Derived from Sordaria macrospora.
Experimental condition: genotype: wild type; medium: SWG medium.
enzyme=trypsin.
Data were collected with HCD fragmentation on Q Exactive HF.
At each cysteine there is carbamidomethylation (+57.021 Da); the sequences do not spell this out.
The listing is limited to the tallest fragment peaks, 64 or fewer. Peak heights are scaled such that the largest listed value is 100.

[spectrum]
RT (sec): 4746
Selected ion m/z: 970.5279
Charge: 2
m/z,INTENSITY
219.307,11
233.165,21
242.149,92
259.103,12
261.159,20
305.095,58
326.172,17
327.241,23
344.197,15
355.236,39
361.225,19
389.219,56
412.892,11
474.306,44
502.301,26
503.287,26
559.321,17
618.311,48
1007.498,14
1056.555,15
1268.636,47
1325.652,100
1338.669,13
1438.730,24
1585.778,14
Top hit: AGLIFIGPS(+27.99)PEVIDALGDK, 40%
Neutral mass: 1939.041 Da
Identified fragments: 233.165 [IF-CO internal] | 242.149 [b(3)+] | 261.159 [IF internal] | 326.172 [PEV internal] | 327.241 [a(4)+] | 355.236 [b(4)+] | 474.306 [a(5)+] | 502.301 [b(5)+] | 503.287 [y(5)+] | 618.311 [y(6)+] | 1056.555 [y(10)+] | 1268.636 [y(12)+] | 1325.652 [y(13)+] | 1438.730 [y(14)+]